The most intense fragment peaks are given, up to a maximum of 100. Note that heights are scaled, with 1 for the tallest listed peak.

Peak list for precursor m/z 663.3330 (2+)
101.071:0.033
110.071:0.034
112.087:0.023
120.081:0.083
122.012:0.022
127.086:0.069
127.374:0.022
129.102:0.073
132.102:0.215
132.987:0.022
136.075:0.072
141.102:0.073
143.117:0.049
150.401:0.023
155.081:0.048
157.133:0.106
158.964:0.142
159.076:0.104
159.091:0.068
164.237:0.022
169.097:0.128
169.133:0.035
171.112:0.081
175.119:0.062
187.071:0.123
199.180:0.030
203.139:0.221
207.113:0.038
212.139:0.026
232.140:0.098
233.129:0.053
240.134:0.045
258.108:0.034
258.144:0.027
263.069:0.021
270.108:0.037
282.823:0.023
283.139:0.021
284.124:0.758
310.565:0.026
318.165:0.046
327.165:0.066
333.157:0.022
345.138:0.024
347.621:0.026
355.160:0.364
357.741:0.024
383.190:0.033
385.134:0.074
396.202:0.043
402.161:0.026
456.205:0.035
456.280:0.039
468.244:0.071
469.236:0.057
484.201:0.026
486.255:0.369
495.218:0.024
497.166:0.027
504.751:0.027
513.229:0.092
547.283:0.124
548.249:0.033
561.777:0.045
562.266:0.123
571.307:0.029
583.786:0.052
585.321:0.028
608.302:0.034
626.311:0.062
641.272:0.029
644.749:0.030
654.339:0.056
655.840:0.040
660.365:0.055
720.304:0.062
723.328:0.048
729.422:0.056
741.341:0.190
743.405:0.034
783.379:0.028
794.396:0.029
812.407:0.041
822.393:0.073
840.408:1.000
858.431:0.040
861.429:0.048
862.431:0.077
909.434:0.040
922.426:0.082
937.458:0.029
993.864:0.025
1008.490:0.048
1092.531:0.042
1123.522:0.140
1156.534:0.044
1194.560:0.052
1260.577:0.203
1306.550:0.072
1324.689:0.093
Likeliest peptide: GPDDKLDVPADAI, near certain, 99%
Theoretical neutral mass: 1324.6511 Da
Precursor mass error: +0.3 ppm
Share of listed intensity explained: 61%
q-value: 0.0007
From protein: Peptide/opine/nickel ABC uptake transporter, substrate-binding protein (NCAV_0776, A0A2K5AQR5)
Organism: Candidatus Nitrosocaldus
Precursor neutral mass: 1324.651 Da
What each peak is: 127.09 [a2] | 132.10 [y1] | 141.10 [int. PA-CO] | 155.08 [b2] | 159.08 [int. AD-CO] | 169.10 [int. PA] | 187.07 [int. AD] | 203.14 [y2] | 258.11 [int. ADA] | 270.11 [b3] | 284.12 [int. PAD] | 318.17 [y3] | 355.16 [int. PADA] | 383.19 [int. DVPA] | 385.13 [b4] | 456.21 [int. PDDK] | 456.28 [int. KLDV] | 468.24 [y5-H2O] | 469.24 [b9++] | 486.26 [y5] | 495.22 [b5-H2O] | 504.75 [b10++] | 513.23 [b5] | 562.27 [b11++] | 585.32 [y6] | 608.30 [b6-H2O] | 626.31 [b6] | 723.33 [b7-H2O] | 741.34 [b7] | 822.39 [b8-H2O] | 840.41 [b8] | 937.46 [b9] | 1008.49 [b10] | 1123.52 [b11] | 1194.56 [b12]

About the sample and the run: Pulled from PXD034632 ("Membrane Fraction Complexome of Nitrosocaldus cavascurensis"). The sample was sourced from Candidatus Nitrosocaldus cavascurensis. Proteins were digested with trypsin. The mass spectrometer was Q Exactive HF. Fragment peaks have been charge-reduced to 1+ wherever their charge could be determined.